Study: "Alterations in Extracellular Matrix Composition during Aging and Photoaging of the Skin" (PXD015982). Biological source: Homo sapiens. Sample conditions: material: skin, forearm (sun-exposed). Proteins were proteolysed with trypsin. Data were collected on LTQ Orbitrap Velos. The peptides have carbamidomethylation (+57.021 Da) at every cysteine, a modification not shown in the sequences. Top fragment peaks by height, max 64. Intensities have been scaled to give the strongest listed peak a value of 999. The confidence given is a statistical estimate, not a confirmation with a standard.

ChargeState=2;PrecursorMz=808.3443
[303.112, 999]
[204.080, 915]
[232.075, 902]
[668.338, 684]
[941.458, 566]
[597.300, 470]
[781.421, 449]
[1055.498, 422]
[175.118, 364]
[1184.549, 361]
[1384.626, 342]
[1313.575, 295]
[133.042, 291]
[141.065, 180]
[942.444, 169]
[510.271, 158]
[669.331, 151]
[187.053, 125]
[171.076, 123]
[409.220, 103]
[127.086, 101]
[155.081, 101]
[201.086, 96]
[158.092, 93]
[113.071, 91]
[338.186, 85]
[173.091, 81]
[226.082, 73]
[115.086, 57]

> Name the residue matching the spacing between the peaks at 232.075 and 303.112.
Gap: 71.037 | Match: alanine (A) | Residue mass: 71.037

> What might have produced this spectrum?
CAAEENCLASTAYR
Confidence: 0.99
Alternatives: -

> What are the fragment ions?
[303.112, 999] b3+
[204.080, 915] a2+
[232.075, 902] b2+
[668.338, 684] y6+
[941.458, 566] y8+
[597.300, 470] y5+
[781.421, 449] y7+
[1055.498, 422] y9+
[175.118, 364] y1+
[1184.549, 361] y10+
[1384.626, 342] y12+
[1313.575, 295] y11+
[133.042, 291] a1+
[141.065, 180] unassigned
[942.444, 169] unassigned
[510.271, 158] y4+
[669.331, 151] unassigned
[187.053, 125] unassigned
[171.076, 123] unassigned
[409.220, 103] y3+
[127.086, 101] unassigned
[155.081, 101] int. TA-H2O
[201.086, 96] int. AE
[158.092, 93] y1-NH3+
[113.071, 91] unassigned
[338.186, 85] y2+
[173.091, 81] int. TA
[226.082, 73] unassigned
[115.086, 57] unassigned

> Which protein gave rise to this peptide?
Protein-lysine 6-oxidase (LOX, P28300), residues 238 to 251.